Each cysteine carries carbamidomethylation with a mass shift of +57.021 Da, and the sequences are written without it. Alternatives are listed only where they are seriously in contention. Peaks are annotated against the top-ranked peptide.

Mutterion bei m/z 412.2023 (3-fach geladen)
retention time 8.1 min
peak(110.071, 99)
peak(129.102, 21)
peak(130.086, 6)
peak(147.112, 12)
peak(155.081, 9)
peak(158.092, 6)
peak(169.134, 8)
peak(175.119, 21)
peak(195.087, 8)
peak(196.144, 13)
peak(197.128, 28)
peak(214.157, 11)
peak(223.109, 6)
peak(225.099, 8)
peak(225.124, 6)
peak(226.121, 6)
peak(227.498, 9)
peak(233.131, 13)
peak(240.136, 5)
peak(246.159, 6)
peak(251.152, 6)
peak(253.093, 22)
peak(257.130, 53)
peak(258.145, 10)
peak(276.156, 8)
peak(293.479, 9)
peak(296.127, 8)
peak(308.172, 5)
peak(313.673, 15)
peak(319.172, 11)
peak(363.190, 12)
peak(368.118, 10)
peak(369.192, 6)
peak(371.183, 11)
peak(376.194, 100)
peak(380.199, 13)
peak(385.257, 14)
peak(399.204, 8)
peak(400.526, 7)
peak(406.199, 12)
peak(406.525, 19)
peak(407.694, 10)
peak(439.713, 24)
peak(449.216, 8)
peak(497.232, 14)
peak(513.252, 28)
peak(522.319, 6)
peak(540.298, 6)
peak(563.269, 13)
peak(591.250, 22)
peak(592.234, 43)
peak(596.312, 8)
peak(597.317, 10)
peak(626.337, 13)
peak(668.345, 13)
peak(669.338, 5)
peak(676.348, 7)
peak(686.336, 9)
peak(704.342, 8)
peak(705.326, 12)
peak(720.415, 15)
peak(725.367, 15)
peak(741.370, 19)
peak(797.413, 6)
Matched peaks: 175.119 -> y1, 319.172 -> y3, 376.194 -> y4, 513.252 -> y5, 257.130 -> y5 2+, 626.337 -> y6, 313.673 -> y6 2+, 741.370 -> y7, 371.183 -> y7 2+, 439.713 -> y8 2+, 293.479 -> y8 3+, 497.232 -> y9 2+, 158.092 -> y1-NH3, 225.124 -> b2-NH3, 591.250 -> b5-H2O, 592.234 -> b5-NH3, 296.127 -> b5-H2O 2+, 704.342 -> b6-H2O, 705.326 -> b6-NH3, 214.157 -> a2, 406.199 -> p-H2O 3+, 406.525 -> p-NH3 3+, 195.087 -> internal-HG, 225.099 -> internal-DH-CO, 251.152 -> internal-LH, 253.093 -> internal-DH, 308.172 -> internal-LHG, 368.118 -> internal-DHD, 110.071 -> immonium H
Possible peptides:
1) QLDHDLHGSGR 0.99
Formula: C50H79N19O18; Calculated mass: 1233.5850 Da; Error: +0.0 ppm; Matched intensity: 64%; Bond coverage: 8 of 10; Protein match: Bcl-2/adenovirus E1B 19 kDa-interacting protein 2-like protein (BNIPL, Q17QP4); Protein positions: 345-355; Protein's organism: Bos taurus; Stretches of unproven order: Q1-L2, S9-G10

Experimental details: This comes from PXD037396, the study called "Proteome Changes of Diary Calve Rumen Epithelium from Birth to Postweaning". Taxonomy: Bos taurus. Sample details: strain: Holstein; material: rumen epithelium. Proteins were digested with trypsin. Acquisition: HCD on Q Exactive HF.